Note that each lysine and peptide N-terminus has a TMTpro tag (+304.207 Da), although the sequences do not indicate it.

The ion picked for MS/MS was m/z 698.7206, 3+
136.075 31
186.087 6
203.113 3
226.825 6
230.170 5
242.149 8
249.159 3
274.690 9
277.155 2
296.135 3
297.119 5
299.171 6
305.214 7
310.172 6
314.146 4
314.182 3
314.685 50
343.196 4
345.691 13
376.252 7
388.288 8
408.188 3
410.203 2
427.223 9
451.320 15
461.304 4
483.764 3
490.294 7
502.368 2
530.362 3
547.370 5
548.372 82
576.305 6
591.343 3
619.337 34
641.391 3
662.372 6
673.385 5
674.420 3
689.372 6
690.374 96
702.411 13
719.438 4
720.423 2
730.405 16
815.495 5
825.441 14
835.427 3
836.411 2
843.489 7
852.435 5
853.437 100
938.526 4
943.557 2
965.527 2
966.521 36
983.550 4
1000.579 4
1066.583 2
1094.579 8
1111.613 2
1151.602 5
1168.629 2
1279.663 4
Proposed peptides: {"ANEAYLQGQLGN(-nh3)PK": "fair"}
Neutral mass: 2093.140 Da
Peak assignments:
451.32	y1
548.37	y2
274.69	y2 2+
702.41	y4
815.50	y5
943.56	y6
1000.58	y7
376.25	b1
490.29	b2
619.34	b3
690.37	b4
853.44	b5
966.52	b6
1094.58	b7
1151.60	b8
1279.66	b9
530.36	y2-H2O
314.69	y3-NH3 2+
343.20	y4-NH3 2+
983.55	y7-NH3
1111.61	y8-NH3
835.43	b5-H2O
836.41	b5-NH3
591.34	a3
825.44	a5
938.53	a6
1066.58	a7
186.09	internal-QG
242.15	internal-LQ
249.16	internal-YL-CO
277.16	internal-YL
299.17	internal-LQG
314.15	internal-QGQ
136.08	immonium Y
305.21	whole tag

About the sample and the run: Digestion enzyme: trypsin. Acquisition instrument: Orbitrap Fusion Lumos.